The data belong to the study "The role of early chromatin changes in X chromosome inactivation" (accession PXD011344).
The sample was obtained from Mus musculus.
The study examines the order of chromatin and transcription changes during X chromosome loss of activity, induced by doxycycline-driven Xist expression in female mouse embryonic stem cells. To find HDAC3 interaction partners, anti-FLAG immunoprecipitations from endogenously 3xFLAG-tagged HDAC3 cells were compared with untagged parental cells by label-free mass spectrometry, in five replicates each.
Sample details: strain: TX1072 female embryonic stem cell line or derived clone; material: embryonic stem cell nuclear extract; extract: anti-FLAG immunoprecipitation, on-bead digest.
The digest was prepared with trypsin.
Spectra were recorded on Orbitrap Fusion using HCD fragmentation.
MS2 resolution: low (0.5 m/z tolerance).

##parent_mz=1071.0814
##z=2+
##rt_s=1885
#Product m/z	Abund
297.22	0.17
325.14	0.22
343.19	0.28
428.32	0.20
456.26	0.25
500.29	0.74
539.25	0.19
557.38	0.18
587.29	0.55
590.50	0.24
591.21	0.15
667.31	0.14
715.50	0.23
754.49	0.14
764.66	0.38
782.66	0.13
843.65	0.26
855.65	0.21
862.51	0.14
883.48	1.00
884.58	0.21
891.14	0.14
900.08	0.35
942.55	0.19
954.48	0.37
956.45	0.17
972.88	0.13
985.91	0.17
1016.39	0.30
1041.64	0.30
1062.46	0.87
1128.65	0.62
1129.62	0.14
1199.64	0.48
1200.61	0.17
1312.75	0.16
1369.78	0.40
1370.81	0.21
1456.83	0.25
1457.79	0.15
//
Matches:
1. AASLLTQSGLASSAPAKSPGAQK (confidence 0.99)
Mods: none
Chemical formula: C91H157N27O32
Bonds covered: 15 of 22
Measured neutral mass: 2140.148 Da
Order not shown by the fragments: A1-S3, P15-A16, P19-K23
Peak identities: 325.14 b4-H2O, 343.19 b4, 428.32 a5, 456.26 b5, 500.29 y5, 539.25 b6-H2O, 557.38 b6, 587.29 y6, 667.31 b7-H2O, 715.50 y7, 754.49 b8-H2O, 843.65 y18(2+), 883.48 y9, 884.58 y9+i, 891.14 y19-H2O(2+), 900.08 y19(2+), 942.55 b10, 954.48 y10, 956.45 y20(2+), 1041.64 y11, 1062.46 p-H2O(2+), 1128.65 y12, 1129.62 y12+i, 1199.64 y13, 1200.61 y13+i, 1312.75 y14, 1369.78 y15, 1370.81 y15+i, 1456.83 y16, 1457.79 y16+i